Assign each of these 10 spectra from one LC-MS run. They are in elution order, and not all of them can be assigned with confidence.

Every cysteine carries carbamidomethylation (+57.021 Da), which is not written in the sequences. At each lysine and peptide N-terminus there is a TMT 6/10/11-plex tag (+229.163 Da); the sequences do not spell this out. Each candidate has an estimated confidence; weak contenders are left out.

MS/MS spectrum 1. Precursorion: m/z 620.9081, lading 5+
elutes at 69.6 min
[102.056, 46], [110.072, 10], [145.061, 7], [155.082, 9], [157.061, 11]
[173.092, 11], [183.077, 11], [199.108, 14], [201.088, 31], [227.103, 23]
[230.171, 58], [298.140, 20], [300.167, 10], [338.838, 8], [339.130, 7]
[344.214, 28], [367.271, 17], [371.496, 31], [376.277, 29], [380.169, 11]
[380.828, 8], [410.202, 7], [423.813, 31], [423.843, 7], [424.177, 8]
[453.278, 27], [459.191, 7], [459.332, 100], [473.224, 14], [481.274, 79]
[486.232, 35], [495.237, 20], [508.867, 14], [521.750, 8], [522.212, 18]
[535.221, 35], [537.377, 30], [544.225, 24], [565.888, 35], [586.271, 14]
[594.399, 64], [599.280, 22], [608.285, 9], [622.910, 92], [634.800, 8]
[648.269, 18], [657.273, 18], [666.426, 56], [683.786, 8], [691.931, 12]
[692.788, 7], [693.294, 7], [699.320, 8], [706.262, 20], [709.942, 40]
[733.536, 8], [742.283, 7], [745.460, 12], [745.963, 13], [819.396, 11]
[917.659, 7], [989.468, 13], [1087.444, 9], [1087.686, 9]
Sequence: NHPGS(ph)DTS(ph)PEAEASSGGGGVALKK
Estimated confidence: 85%
Next best: NHPGS(ph)DT(ph)SPEAEASSGGGGVALKK (15%)
These differ only in where the modification sits.
Monoisotopic mass: 3099.4884 Da
Annotation under the best match: imm(E) at 102.056, imm(H) at 110.072, int SG at 145.061, int PG at 155.082, int EA-CO at 173.092, int EA-H2O at 183.077, int PE-CO at 199.108, int EA at 201.088, int PE at 227.103, tag ion at 230.171, int PEA at 298.140, b(1)+ at 344.214, y(2)++ at 367.271, y(1)+ at 376.277, b(6)-H3PO4++ at 410.202, y(3)++ at 423.813, a(2)+ at 453.278, b(6)++ at 459.191, y(4)++ at 459.332, b(2)+ at 481.274, y(5)++ at 508.867, y(6)++ at 537.377, b(8)-H3PO4++ at 544.225, y(7)++ at 565.888, y(8)++ at 594.399, y(9)++ at 622.910, b(10)-H3PO4++ at 657.273, y(10)++ at 666.426, b(11)-H3PO4++ at 692.788, b(11)-H3PO4++ isotope at 693.294, b(10)++ at 706.262, y(11)++ at 709.942, y(2)+ at 733.536, y(12)++ at 745.460, y(12)++ isotope at 745.963, b(6)-H3PO4+ at 819.396, y(4)+ at 917.659, b(8)-H3PO4+ at 1087.444

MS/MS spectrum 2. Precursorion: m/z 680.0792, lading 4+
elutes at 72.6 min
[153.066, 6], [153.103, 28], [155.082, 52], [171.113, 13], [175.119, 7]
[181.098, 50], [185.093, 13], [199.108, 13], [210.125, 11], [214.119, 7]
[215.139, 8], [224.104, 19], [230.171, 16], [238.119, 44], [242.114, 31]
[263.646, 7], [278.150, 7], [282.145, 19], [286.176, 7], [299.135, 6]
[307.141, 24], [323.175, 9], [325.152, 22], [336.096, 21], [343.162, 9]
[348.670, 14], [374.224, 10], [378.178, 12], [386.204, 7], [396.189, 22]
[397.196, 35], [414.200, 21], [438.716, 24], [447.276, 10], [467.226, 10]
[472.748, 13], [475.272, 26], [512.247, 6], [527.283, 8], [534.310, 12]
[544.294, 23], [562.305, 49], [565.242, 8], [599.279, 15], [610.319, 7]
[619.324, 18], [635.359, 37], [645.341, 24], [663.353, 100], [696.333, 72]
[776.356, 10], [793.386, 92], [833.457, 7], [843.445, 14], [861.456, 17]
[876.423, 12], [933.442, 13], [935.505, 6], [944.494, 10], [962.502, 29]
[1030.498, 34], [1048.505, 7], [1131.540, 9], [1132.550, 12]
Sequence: SGTSTPTTPGSTAITPGT(ph)PPSYSSR
Estimated confidence: 99%
Monoisotopic mass: 2716.2796 Da
Annotation: int PG at 155.082, int TP-CO at 171.113, y(1)+ at 175.119, int TP-H2O at 181.098, int PS at 185.093, int TP at 199.108, int IT at 215.139, int PGS-H2O at 224.104, tag ion at 230.171, int PGS at 242.114, int PPS at 282.145, int TAI at 286.176, int PGT(ph) at 336.096, int TPGS at 343.162, y(6)++ at 348.670, b(2)+ at 374.224, y(7)++ at 397.196, int PGSTA at 414.200, y(8)-H3PO4++ at 438.716, a(3)+ at 447.276, y(9)-H3PO4++ at 467.226, b(3)+ at 475.272, y(4)+ at 512.247, int PGSTAI at 527.283, a(4)+ at 534.310, b(4)-H2O+ at 544.294, b(4)+ at 562.305, y(5)+ at 599.279, a(5)+ at 635.359, b(5)-H2O+ at 645.341, b(5)+ at 663.353, y(6)+ at 696.333, y(7)-NH3+ at 776.356, y(7)+ at 793.386, a(7)+ at 833.457, b(7)-H2O+ at 843.445, b(7)+ at 861.456, y(8)-H3PO4+ at 876.423, y(9)-H3PO4+ at 933.442, b(8)-H2O+ at 944.494, b(8)+ at 962.502, y(10)-H3PO4+ at 1030.498, y(11)-H3PO4+ at 1131.540, y(11)-H3PO4+ isotope at 1132.550

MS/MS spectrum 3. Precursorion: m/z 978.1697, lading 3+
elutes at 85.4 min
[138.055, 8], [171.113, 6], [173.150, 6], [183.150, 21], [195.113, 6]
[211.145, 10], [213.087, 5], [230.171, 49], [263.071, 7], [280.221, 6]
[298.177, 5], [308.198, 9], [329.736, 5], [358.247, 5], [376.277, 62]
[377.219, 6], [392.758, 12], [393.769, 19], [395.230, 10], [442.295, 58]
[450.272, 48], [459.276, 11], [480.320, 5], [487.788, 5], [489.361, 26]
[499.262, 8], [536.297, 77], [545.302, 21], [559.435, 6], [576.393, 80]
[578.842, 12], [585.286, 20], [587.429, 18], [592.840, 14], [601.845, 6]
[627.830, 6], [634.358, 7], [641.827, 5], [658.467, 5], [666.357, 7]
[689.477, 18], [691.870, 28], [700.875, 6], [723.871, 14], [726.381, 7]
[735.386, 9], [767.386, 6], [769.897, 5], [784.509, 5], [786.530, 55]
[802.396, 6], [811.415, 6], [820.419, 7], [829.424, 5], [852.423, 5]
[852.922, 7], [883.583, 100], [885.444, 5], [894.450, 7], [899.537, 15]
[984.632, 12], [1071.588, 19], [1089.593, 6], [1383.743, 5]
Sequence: KAGS(ph)DGDIM(ox)DSSTETPPISIK
Estimated confidence: 99%
Monoisotopic mass: 2931.4757 Da
Annotation: int PI-CO at 183.150, int PP at 195.113, int PI at 211.145, tag ion at 230.171, int M(ox)D at 263.071, int PIS at 298.177, int PPI at 308.198, b(2)++ at 329.736, b(3)++ at 358.247, y(1)+ at 376.277, b(4)-H3PO4++ at 392.758, y(5)++ at 393.769, int PPIS at 395.230, y(6)++ at 442.295, b(5)-H3PO4++ at 450.272, y(2)+ at 489.361, b(5)++ at 499.262, b(7)-H3PO4++ at 536.297, a(1)+ at 559.435, y(3)+ at 576.393, b(7)++ at 585.286, b(1)+ at 587.429, b(8)-H3PO4++ at 592.840, b(8)++ at 641.827, b(2)+ at 658.467, b(9)-H3PO4++ at 666.357, y(4)+ at 689.477, b(10)-H3PO4++ at 723.871, b(11)-H3PO4++ at 767.386, b(4)-H3PO4+ at 784.509, y(5)+ at 786.530, y(6)+ at 883.583, b(5)-H3PO4+ at 899.537, y(7)+ at 984.632, b(7)-H3PO4+ at 1071.588

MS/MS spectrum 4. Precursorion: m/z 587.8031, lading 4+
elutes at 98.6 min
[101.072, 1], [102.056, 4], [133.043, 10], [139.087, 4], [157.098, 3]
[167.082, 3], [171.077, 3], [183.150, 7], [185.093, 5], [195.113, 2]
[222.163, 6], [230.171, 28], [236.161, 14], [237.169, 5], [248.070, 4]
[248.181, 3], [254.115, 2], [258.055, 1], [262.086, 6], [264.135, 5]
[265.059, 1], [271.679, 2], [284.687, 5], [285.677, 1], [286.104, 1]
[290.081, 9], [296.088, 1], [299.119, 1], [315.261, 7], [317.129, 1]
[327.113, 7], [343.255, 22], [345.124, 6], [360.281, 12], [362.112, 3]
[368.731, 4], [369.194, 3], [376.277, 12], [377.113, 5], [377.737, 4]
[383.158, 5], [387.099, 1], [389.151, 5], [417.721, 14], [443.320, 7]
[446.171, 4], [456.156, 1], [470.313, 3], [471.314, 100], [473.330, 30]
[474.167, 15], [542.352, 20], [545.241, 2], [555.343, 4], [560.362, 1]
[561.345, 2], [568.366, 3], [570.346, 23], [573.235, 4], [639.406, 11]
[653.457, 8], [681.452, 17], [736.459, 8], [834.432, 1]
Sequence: LQPLPSCEVCTPPS(ph)PK
Estimated confidence: 99%
Monoisotopic mass: 2347.1723 Da
Annotation: imm(Q) at 101.072, imm(E) at 102.056, imm(C(cam)) at 133.043, int PS-CO at 157.098, int PS-H2O at 167.082, int PS at 185.093, int PP at 195.113, tag ion at 230.171, y(2)++ at 237.169, int SC at 248.070, int CT at 262.086, int PS(ph) at 265.059, y(3)-H3PO4++ at 271.679, int CE at 290.081, a(1)+ at 315.261, int PSC-H2O at 327.113, b(1)+ at 343.255, int PSC at 345.124, int PPS(ph) at 362.112, y(5)-H3PO4++ at 368.731, y(4)++ at 369.194, y(1)+ at 376.277, int SCE at 377.113, int CEV at 389.151, y(5)++ at 417.721, a(2)+ at 443.320, b(2)+ at 471.314, y(2)+ at 473.330, int PSCE at 474.167, y(3)-H3PO4+ at 542.352, b(3)+ at 568.366, int PSCEV at 573.235, y(4)-H3PO4+ at 639.406, a(4)+ at 653.457, b(4)+ at 681.452, y(5)-H3PO4+ at 736.459, y(5)+ at 834.432

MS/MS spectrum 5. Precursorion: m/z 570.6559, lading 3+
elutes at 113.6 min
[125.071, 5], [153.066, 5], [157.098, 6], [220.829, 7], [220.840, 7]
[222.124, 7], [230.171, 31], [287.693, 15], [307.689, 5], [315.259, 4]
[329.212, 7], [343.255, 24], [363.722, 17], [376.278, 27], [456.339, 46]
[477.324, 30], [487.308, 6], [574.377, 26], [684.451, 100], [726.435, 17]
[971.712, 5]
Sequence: LLLDPSST(ph)PTK
Estimated confidence: 75%
Next best: LLLDPSS(ph)TPTK (10%); LLLDPS(ph)STPTK (10%)
These differ only in where the modification sits.
Annotation under the best match: tag ion at 230.171, y(3)++ at 287.693, a(1)+ at 315.259, y(4)-H3PO4++ at 329.212, b(1)+ at 343.255, y(1)+ at 376.278, b(2)+ at 456.339, y(2)+ at 477.324, y(3)+ at 574.377, b(4)+ at 684.451

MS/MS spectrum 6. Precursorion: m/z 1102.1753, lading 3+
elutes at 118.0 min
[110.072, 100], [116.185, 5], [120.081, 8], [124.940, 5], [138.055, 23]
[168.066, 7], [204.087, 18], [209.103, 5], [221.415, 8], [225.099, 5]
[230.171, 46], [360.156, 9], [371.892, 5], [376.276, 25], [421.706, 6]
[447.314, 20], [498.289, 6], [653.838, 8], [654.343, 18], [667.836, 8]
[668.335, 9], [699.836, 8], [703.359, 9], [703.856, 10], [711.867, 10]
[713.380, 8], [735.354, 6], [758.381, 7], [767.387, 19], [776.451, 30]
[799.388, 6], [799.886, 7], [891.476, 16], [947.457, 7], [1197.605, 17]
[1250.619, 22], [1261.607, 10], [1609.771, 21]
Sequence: M(ox)GQAGS(ph)TISNSHAQPFDFPDDSQNAK
Estimated confidence: 40%
Next best: M(ox)GQAGST(ph)ISNSHAQPFDFPDDSQNAK (20%); M(ox)GQAGSTIS(ph)NSHAQPFDFPDDSQNAK (15%); M(ox)GQAGSTISNS(ph)HAQPFDFPDDSQNAK (15%)
These differ only in where the modification sits.
Annotation under the best match: imm(H) at 110.072, imm(F) at 120.081, int HA at 209.103, int SH at 225.099, tag ion at 230.171, int PFD at 360.156, y(1)+ at 376.276, y(2)+ at 447.314, b(3)-CH4SO+ at 498.289, b(12)-H3PO4++ at 699.836, b(13)-H3PO4++ at 735.354, y(5)+ at 776.451, b(14)-H3PO4++ at 799.388, b(14)-H3PO4++ isotope at 799.886, y(6)+ at 891.476, y(9)+ at 1250.619, b(11)-H3PO4+ at 1261.607, y(12)+ at 1609.771

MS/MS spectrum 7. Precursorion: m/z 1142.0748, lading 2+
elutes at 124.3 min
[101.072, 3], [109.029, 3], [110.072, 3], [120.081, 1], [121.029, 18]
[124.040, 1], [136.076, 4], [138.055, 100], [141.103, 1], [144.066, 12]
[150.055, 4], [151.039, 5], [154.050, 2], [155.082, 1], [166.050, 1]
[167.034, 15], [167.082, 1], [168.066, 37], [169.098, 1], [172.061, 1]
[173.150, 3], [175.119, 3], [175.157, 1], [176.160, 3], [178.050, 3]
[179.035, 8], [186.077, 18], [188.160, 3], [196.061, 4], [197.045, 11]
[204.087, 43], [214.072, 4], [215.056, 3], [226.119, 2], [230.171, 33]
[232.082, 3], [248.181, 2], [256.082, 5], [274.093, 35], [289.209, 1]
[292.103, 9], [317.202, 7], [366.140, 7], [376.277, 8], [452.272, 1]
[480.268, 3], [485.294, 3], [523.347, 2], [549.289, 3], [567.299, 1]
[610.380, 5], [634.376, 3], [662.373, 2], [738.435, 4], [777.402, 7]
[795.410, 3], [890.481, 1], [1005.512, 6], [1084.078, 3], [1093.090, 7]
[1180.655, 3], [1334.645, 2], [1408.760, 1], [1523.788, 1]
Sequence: SYS(ph)LDLDSQNLQSFK
Estimated confidence: 90%
Monoisotopic mass: 2282.1237 Da
Annotation: imm(Q) at 101.072, imm(F) at 120.081, imm(Y) at 136.076, tag ion at 230.171, a(1)+ at 289.209, b(1)+ at 317.202, y(1)+ at 376.277, a(2)+ at 452.272, b(2)+ at 480.268, y(2)+ at 523.347, b(3)-H3PO4+ at 549.289, y(3)+ at 610.380, b(4)-H3PO4+ at 662.373, y(4)+ at 738.435, b(5)-H3PO4+ at 777.402, b(6)-H3PO4+ at 890.481, b(7)-H3PO4+ at 1005.512, precursor-H3PO4++ at 1093.090, y(8)+ at 1180.655, b(10)-H3PO4+ at 1334.645, y(10)+ at 1408.760, y(11)+ at 1523.788

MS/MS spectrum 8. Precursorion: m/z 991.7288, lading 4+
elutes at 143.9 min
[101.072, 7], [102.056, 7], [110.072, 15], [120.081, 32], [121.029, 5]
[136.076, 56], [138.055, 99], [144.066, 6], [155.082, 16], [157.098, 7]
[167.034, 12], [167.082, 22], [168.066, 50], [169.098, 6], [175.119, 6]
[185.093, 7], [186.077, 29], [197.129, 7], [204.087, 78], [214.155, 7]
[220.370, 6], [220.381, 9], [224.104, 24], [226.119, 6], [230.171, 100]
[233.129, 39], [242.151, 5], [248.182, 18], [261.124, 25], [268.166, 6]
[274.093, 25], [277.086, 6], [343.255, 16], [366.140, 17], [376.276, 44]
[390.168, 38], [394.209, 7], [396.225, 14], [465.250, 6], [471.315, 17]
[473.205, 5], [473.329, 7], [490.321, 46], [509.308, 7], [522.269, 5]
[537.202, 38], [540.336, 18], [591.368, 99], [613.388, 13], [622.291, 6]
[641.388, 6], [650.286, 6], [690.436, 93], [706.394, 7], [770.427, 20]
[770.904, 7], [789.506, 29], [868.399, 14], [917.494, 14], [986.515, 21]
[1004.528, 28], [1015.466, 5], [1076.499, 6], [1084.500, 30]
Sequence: LQS(ph)TEFSPSGSEAGS(ph)PGLQIYPYEM(ox)LVVTNK
Estimated confidence: 35%
Next best: LQS(ph)TEFSPS(ph)GSEAGSPGLQIYPYEM(ox)LVVTNK (10%); LQS(ph)TEFSPSGS(ph)EAGSPGLQIYPYEM(ox)LVVTNK (10%); LQS(ph)TEFS(ph)PSGSEAGSPGLQIYPYEM(ox)LVVTNK (10%)
These differ only in where the modification sits.
Annotation under the best match: imm(Q) at 101.072, imm(E) at 102.056, imm(F) at 120.081, imm(Y) at 136.076, tag ion at 230.171, int PGL at 268.166, b(1)+ at 343.255, y(1)+ at 376.276, int PYE at 390.168, int PGLQ at 396.225, b(2)+ at 471.315, y(2)+ at 490.321, int PGLQI at 509.308, int PYEM(ox) at 537.202, b(3)-H3PO4+ at 540.336, y(3)+ at 591.368, b(4)-H3PO4+ at 641.388, int PYEM(ox)L at 650.286, y(4)+ at 690.436, b(5)-H3PO4+ at 770.427, y(5)+ at 789.506, b(5)+ at 868.399, b(6)-H3PO4+ at 917.494, b(7)-H3PO4+ at 1004.528, b(6)+ at 1015.466, b(7)-H2O+ at 1084.500

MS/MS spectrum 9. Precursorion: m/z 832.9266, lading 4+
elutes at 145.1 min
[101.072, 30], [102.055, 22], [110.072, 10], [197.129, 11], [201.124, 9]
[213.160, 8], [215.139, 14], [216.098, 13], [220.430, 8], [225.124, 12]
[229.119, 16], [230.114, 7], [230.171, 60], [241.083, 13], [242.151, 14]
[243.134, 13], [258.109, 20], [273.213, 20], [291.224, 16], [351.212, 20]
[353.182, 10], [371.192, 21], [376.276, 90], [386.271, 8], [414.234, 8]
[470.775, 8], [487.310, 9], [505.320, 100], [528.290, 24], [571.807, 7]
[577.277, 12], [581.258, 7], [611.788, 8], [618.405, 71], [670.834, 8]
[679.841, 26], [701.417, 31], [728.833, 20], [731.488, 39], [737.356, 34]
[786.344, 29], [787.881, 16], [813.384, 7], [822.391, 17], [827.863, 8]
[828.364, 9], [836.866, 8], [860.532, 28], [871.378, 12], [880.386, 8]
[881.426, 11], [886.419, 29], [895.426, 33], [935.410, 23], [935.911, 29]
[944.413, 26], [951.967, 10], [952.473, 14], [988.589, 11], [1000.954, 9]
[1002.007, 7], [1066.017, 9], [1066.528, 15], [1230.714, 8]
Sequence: RLSNGSIDS(ph)TDDTSQIVELQELLEK
Estimated confidence: 20%
Next best: RLSNGSIDSTDDTS(ph)QIVELQELLEK (20%); RLSNGS(ph)IDSTDDTSQIVELQELLEK (15%); RLSNGSIDST(ph)DDTSQIVELQELLEK (15%)
These differ only in where the modification sits.
Annotation under the best match: imm(Q) at 101.072, imm(E) at 102.055, tag ion at 230.171, int ELQ-H2O at 353.182, int ELQ at 371.192, y(1)+ at 376.276, b(1)+ at 386.271, b(6)-NH3++ at 414.234, b(7)-NH3++ at 470.775, y(2)-H2O+ at 487.310, y(2)+ at 505.320, b(8)-NH3++ at 528.290, b(9)-NH3++ at 611.788, y(3)+ at 618.405, y(4)+ at 731.488, b(13)-NH3++ at 827.863, b(13)-NH3++ isotope at 828.364, y(5)+ at 860.532, b(14)-NH3++ at 871.378, b(15)-NH3++ at 935.410, b(15)-NH3++ isotope at 935.911, y(6)+ at 988.589, y(8)+ at 1230.714

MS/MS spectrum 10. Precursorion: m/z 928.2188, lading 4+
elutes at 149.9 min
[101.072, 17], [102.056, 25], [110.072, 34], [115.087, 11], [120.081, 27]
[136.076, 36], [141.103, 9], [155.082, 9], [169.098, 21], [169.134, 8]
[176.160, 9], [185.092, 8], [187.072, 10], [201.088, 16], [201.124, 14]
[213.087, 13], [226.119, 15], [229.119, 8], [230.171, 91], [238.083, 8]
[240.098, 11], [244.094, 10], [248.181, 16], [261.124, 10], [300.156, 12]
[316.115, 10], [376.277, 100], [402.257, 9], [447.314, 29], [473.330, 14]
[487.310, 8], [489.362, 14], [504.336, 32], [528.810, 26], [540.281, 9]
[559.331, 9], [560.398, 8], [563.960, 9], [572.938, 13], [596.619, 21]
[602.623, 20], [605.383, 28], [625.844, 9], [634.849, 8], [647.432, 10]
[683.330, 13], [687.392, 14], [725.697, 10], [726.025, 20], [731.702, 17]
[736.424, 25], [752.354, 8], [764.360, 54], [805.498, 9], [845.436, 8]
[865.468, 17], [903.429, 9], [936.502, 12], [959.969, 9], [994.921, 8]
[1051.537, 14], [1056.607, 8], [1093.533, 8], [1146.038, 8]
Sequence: KSEPSS(ph)PDHGSSAIEQDLAALDAEMTQK
Estimated confidence: 80%
Next best: KSEPS(ph)SPDHGSSAIEQDLAALDAEMTQK (15%)
These differ only in where the modification sits.
Annotation under the best match: imm(Q) at 101.072, imm(E) at 102.056, imm(H) at 110.072, int PS at 185.092, int DA at 187.072, int AE at 201.088, int DL-CO at 201.124, int PD at 213.087, int DL at 229.119, tag ion at 230.171, int QD at 244.094, int DLA at 300.156, int DAE at 316.115, y(1)+ at 376.277, b(3)++ at 402.257, y(2)-NH3+ at 487.310, y(2)+ at 504.336, b(6)-H3PO4++ at 528.810, b(13)+++ at 602.623, y(3)+ at 605.383, b(8)-H3PO4++ at 634.849, b(15)+++ at 683.330, b(16)+++ at 726.025, y(4)+ at 736.424, b(17)+++ at 764.360, y(5)+ at 865.468, b(13)++ at 903.429, y(6)+ at 936.502, b(14)++ at 959.969, y(7)+ at 1051.537, b(6)-H3PO4+ at 1056.607, b(17)++ at 1146.038

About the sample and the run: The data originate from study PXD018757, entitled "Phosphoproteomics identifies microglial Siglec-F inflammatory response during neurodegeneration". The sample comes from Mus musculus. Conditions of this sample: method: TMT labelled, phosphopeptide enrichment, LC-MS/MS. Digestion protease: trypsin. Fragmentation was done with HCD.